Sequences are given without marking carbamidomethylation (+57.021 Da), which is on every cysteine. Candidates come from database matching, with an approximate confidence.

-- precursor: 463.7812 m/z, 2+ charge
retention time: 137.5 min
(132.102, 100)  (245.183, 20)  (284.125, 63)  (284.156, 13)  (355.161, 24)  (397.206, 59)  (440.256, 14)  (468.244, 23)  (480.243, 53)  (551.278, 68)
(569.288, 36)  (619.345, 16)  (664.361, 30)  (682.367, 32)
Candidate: APGELTIIL, 0.98
Modifications: none | Mass error: -0.6 ppm | Observed mass: 925.548 Da | Termini: one end was not made by the enzyme
Assignments: 132.102 -> y1; 245.183 -> y2; 355.161 -> b4; 397.206 -> int PGEL; 468.244 -> b5; 551.278 -> b6-H2O; 569.288 -> b6; 664.361 -> b7-H2O; 682.367 -> b7

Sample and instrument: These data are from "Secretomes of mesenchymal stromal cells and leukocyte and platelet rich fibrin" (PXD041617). Sampled organism(s): Homo sapiens. Sample conditions: material: L-PRF conditioned medium; extract: conditioned medium, 3 kDa ultrafiltration. Digestion was done with trypsin. Instrument: LTQ Orbitrap Elite (fragmentation by HCD).